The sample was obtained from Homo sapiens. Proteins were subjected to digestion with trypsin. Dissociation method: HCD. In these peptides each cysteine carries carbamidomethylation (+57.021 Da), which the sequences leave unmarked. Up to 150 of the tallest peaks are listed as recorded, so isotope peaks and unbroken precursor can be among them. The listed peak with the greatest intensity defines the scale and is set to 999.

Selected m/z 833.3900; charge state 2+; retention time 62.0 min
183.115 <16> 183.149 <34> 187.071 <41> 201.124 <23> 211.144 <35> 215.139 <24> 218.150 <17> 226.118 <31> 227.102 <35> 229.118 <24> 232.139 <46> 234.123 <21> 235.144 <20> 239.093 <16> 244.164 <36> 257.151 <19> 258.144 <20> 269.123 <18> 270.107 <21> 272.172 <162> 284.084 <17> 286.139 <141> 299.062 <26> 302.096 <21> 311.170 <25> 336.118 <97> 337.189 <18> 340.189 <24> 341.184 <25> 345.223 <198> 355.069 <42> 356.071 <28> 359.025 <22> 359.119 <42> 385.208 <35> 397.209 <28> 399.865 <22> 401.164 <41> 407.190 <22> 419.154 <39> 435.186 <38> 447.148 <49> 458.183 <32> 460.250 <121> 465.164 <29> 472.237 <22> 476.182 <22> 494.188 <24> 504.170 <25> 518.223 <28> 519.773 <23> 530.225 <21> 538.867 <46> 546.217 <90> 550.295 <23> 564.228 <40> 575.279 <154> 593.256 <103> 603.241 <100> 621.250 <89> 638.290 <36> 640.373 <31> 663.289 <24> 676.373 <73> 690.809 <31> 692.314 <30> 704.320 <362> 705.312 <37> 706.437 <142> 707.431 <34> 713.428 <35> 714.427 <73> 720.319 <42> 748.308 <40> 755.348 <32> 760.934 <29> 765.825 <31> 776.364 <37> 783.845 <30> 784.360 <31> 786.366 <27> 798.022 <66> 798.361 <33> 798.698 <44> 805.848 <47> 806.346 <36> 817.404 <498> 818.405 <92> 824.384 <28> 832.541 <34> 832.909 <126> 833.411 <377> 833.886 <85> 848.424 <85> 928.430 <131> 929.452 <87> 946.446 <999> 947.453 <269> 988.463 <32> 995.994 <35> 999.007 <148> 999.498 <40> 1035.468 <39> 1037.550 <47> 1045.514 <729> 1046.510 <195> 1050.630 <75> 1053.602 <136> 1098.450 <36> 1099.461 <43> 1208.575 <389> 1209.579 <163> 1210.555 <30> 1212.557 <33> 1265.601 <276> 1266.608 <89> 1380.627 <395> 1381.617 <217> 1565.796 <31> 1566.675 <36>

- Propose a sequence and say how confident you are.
  - VGEN[Deamidated]GYVEIEDDIGR	secure

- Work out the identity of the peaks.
  187.071 int(GE)
201.124 int(VE-CO)
229.118 int(VE)
232.139 y_2
258.144 a_3
284.084 int(GEN[Deamidated]-H2O)
286.139 b_3
302.096 int(GEN[Deamidated])
336.118 int(N[Deamidated]GY)
345.223 y_3
359.119 int(GEN[Deamidated]G)
401.164 b_4
435.186 int(N[Deamidated]GYV)
458.183 b_5
460.250 y_4
575.279 y_5
593.256 a_6
603.241 b_6-H2O
621.250 b_6
690.809 y_12²⁺
704.320 y_6
720.319 b_7
783.845 y_14²⁺
817.404 y_7
818.405 y_7+i
824.384 prec-H2O²⁺
928.430 y_8-H2O
946.446 y_8
947.453 y_8+i
1045.514 y_9
1046.510 y_9+i
1208.575 y_10
1209.579 y_10+i
1265.601 y_11
1266.608 y_11+i
1380.627 y_12
1566.675 y_14

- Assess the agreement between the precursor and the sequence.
  From the calculated m/z, 833.3838, an error of +7.5 ppm follows.

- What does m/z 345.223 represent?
  m/z 345.223 is identified as y_3, representing the last 3 residues (IGR), charge 1+.